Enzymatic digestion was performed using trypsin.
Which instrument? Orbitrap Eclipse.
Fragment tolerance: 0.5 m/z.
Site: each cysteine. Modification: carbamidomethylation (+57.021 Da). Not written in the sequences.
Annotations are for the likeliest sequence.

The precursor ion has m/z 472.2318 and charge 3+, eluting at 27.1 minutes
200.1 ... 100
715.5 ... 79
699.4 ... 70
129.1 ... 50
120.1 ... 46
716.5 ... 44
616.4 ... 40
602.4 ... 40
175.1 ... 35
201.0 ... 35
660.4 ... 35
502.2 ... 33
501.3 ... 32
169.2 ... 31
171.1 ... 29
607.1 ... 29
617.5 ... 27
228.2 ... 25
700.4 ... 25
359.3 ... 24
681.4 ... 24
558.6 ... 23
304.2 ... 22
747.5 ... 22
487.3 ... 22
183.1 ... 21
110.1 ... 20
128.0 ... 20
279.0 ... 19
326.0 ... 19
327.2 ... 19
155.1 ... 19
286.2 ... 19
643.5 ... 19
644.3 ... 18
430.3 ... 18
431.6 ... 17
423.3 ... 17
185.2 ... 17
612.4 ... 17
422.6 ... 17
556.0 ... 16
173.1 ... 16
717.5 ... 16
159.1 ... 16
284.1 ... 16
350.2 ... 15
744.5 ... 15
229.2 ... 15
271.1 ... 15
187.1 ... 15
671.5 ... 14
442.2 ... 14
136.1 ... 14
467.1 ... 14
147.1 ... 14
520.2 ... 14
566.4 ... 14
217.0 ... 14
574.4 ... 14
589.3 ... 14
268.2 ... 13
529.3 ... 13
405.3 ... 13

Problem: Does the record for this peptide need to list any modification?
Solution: No reportable modification.

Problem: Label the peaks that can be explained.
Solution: 175.1 y1+ | 359.3 y3+ | 430.3 y4+ | 501.3 y5+ | 602.4 y6+ | 699.4 y7+ | 217.0 b2+ | 405.3 b4+ | 520.2 b5+ | 502.2 b5-H2O+ | 700.4 y7+ isotope

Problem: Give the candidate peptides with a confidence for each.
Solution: TDTSDPVPTAAPSR
Certainty: 99%

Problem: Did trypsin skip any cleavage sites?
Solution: No, none.

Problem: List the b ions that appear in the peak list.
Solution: b2, b4 and b5.